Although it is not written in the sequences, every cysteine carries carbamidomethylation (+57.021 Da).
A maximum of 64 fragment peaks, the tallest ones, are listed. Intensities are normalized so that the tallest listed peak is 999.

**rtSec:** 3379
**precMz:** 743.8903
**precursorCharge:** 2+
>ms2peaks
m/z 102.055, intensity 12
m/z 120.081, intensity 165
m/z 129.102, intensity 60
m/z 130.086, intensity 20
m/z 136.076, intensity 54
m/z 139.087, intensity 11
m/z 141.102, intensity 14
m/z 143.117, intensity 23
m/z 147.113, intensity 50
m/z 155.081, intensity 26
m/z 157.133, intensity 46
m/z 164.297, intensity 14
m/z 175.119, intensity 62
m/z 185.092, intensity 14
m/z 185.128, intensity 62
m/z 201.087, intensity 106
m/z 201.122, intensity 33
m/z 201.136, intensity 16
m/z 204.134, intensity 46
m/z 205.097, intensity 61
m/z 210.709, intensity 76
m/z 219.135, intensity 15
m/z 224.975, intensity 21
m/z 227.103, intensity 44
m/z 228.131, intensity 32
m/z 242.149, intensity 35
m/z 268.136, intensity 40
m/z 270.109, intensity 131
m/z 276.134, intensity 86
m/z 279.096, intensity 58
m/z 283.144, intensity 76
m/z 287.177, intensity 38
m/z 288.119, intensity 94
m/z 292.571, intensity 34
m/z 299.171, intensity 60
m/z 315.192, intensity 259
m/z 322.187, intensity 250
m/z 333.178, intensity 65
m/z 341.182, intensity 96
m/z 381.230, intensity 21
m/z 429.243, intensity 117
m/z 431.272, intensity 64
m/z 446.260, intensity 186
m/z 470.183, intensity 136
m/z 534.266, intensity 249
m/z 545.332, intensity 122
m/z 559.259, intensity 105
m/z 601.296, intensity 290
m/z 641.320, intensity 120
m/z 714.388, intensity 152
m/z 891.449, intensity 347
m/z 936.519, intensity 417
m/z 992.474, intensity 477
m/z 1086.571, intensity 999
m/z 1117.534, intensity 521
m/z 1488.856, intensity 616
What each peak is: 102.055 (imm. E); 129.102 (y1-H2O); 130.086 (y1-NH3); 147.113 (y1); 201.087 (b2); 204.134 (y2); 270.109 (b3-H2O); 288.119 (b3); 299.171 (internal ANL); 333.178 (y3); 446.260 (y4); 545.332 (y5); 1086.571 (y11)
ID: AESLGDAANLVLEGK (prob. 99%)
Modifications: none
Formula: C63H107N17O24
Share of listed intensity explained: 27%
Cleavages seen: 8 of 14
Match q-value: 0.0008
Protein match: Protein ENHANCED DISEASE RESISTANCE 2 C-terminal domain-containing protein (CHLRE_17g745697v5, A0A2K3CS36)
Position in protein: 23-37
Protein's organism: Chlamydomonas reinhardtii
Residues the ladder does not order: A1-E2, G5-L10

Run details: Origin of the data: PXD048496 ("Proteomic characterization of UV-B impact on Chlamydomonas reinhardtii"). The biological material was derived from Chlamydomonas reinhardtii. Sample conditions: material: cells, membrane-enriched pellet; treatment: UV-B; time: 16 h; medium: High Salt Medium. Digestion was done with trypsin. For these measurements the instrument was Q Exactive HF.